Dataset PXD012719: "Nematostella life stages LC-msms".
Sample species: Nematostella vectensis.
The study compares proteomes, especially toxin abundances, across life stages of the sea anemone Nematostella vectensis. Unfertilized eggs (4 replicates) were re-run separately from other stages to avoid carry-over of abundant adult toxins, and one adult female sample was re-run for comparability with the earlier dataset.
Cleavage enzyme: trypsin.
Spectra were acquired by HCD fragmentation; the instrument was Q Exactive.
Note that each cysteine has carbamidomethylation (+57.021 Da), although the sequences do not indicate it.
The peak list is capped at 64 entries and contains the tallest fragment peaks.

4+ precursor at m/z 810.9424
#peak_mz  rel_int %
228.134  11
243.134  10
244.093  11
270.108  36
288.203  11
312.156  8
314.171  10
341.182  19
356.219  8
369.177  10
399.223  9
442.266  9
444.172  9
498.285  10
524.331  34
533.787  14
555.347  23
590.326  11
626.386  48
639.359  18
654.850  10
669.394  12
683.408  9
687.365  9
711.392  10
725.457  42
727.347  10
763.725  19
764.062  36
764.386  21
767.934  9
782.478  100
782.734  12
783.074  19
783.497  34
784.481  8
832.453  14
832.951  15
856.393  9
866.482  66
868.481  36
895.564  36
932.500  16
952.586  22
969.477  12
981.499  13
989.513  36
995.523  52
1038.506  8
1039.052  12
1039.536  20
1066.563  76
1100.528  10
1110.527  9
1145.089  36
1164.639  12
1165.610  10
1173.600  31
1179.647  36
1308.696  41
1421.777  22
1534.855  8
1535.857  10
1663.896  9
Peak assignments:
228.134,int. AVG
243.134,int. EL
244.093,int. NE
270.108,int. GPD
288.203,y2
312.156,int. PDV
314.171,int. VDV
356.219,int. ELL
369.177,int. GPDV
399.223,int. DVIA
442.266,b4
444.172,int. NEAE
524.331,y4
533.787,y10²⁺
555.347,b5
590.326,y11²⁺
626.386,b6
639.359,y5
654.850,y12²⁺
711.392,y13²⁺
725.457,b7
763.725,y21³⁺
764.062,y21³⁺ isotope
767.934,y14²⁺
782.478,b8
782.734,y22³⁺
783.074,y22³⁺ isotope
832.453,y15²⁺
832.951,y15²⁺ isotope
866.482,y8
895.564,b9
932.500,y17²⁺
952.586,b10
989.513,y18²⁺
995.523,y9
1039.052,y19²⁺
1066.563,y10
1145.089,y21²⁺
1173.600,y22²⁺
1179.647,y11
1308.696,y12
1421.777,y13
1534.855,y14
1535.857,y14 isotope
1663.896,y15
Putative IDs:
#1 KVDVIAVGIGPDVNEAELLEIAEGGLDHVIR 0.99
Elemental formula: C143H238N38O47
Monoisotopic mass: 3239.7402 Da
Error: +0.1 ppm
Bonds covered: 21 of 30
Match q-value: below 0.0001
Neutral mass: 3239.740 Da
Residues whose order the peaks leave open: K1-V4, P11-D12, E15-A16, G24-L26, H28-V29, I30-R31